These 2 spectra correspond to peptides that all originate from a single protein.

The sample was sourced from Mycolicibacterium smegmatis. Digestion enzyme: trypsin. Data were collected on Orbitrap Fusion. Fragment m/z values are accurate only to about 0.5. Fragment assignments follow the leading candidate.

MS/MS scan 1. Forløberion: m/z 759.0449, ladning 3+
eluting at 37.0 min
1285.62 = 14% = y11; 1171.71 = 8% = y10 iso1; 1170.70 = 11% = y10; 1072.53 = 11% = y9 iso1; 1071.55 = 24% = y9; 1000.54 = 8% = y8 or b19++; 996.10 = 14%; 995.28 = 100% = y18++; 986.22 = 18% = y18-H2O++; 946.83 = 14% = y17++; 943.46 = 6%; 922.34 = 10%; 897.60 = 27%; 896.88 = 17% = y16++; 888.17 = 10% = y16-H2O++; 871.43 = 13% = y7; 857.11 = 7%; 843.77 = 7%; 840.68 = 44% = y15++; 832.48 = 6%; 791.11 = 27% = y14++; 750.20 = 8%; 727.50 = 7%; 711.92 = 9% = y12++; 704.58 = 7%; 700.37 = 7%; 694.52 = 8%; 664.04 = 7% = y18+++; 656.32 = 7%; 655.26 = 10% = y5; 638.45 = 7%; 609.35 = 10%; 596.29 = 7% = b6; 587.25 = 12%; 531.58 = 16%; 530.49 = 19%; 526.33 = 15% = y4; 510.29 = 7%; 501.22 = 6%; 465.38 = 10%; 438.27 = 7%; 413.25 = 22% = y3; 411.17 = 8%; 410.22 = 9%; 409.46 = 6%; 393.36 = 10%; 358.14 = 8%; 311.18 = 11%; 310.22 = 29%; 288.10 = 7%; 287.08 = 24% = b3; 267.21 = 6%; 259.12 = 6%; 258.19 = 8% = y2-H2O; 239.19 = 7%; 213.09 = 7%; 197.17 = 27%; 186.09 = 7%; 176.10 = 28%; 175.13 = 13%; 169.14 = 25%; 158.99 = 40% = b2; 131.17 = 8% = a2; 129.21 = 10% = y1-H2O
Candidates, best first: {"TGQPVLVGTHDVAESEELHEK": 0.99}

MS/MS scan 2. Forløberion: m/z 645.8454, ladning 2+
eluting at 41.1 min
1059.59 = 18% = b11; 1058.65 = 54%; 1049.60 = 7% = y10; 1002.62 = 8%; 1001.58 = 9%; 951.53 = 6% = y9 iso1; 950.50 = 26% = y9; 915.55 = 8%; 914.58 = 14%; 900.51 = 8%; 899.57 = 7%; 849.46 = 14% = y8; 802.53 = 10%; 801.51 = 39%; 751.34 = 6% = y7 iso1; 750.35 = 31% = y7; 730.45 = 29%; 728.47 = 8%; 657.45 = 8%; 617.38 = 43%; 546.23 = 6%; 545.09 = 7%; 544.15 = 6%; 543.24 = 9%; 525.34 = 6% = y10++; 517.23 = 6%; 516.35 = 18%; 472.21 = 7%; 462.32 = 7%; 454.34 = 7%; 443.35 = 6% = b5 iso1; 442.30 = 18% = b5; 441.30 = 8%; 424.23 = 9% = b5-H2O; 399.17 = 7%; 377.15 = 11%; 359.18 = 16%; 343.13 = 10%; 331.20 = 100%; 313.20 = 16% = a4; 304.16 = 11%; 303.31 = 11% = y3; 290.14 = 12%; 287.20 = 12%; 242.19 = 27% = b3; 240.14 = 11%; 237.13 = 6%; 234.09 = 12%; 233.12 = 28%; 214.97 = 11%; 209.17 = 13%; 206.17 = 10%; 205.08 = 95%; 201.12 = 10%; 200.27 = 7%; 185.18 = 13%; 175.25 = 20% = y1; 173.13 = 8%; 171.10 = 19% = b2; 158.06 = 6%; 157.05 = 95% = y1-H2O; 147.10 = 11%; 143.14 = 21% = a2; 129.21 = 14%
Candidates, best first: {"LGAVTVSTQMAGR": 0.99}

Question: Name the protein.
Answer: Protein translocase subunit SecA 2 (secA2, A0QYG9).

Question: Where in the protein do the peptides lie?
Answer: TGQPVLVGTHDVAESEELHEK (437-457), LGAVTVSTQMAGR (486-498).

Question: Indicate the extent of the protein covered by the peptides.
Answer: The covered part amounts to 34 of 784 residues (4%).